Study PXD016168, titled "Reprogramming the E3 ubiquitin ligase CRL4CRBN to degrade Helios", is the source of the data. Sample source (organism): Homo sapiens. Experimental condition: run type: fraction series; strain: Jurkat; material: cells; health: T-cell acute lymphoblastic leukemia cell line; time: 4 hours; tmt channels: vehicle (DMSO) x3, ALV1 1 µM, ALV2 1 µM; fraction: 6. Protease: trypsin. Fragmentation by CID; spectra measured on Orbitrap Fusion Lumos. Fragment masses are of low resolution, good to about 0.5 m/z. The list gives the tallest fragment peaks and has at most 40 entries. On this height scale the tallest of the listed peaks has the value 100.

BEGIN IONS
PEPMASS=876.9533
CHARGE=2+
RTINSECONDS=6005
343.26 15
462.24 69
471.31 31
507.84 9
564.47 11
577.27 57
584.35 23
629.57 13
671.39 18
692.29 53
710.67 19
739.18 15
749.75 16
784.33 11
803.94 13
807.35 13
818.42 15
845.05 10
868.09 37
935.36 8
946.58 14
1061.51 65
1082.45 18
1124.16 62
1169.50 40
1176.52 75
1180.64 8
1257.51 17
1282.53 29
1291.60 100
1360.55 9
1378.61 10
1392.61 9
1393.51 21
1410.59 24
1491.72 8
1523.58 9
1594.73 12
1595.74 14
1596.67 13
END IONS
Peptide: (+229.16)-LQLSFQDDDSISR [confident]
Modified residues: a TMT 6/10/11-plex tag on the N-terminus
Chemical formula: C72[13C]4H122N19[15N]O27
Error: +1.6 ppm
Share of listed intensity explained: 75%
Source protein: Centrosomal protein of 192 kDa (CEP192, Q8TEP8)
Fragment annotation:
b9: 1291.60
b8: 1176.52
y4: 462.24
b7: 1061.51
y5: 577.27
y6: 692.29
y10: 1169.50
parent-H2O 2+: 868.09
b2: 471.31
y11: 1282.53
y12: 1410.59
b3: 584.35
y12-NH3: 1393.51
b4: 671.39
y9: 1082.45
b5: 818.42
b1: 343.26
b6: 946.58
y7: 807.35
b10: 1378.61
b10-H2O: 1360.55
y12-H2O: 1392.61
y8: 935.36
b11: 1491.72